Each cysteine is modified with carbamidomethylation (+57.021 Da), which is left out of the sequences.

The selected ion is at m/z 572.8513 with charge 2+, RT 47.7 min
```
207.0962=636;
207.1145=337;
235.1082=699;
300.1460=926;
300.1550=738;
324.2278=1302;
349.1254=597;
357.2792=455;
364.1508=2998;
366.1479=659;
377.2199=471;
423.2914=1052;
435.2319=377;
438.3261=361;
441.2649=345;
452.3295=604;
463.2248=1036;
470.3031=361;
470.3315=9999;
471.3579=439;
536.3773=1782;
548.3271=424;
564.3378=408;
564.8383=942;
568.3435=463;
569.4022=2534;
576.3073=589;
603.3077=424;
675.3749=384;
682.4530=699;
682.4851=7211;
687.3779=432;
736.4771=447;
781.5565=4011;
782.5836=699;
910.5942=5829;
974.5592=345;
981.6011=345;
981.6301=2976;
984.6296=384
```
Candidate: YAEVLVPLLK
Posterior probability: 99%
Runners-up: none
Mods: none
Elemental formula: C56H93N11O14
Monoisotopic mass: 1143.6903 Da
Intensity explained: 74%
Cleavages seen: 6 of 9
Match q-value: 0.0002
Source protein: TonB-dependent receptor (CCNA_02910, A0A0H3CBS1)
Protein positions: 590-599
Neutral mass: 1143.688 Da
Cleavage: one end was not made by the enzyme
Stretches of unproven order: P7-K10
Fragment matches:
ion	m/z
y4	470.3315
y6	682.4851
y8	910.5942
y7	781.5565
b3	364.1508
y9	981.6301
y5	569.4022
internal-PLL	324.2278
b4	463.2248
internal-AEV	300.1550
b2	235.1082
b5	576.3073
parent-NH3^2	564.3378
b6	675.3749
a2	207.1145

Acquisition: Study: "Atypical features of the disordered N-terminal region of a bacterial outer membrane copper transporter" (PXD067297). The biological material was derived from Caulobacter vibrioides NA1000. Experimental condition: strain: NA1000; medium: PYE. Digestion protease: trypsin. Acquired on timsTOF Pro.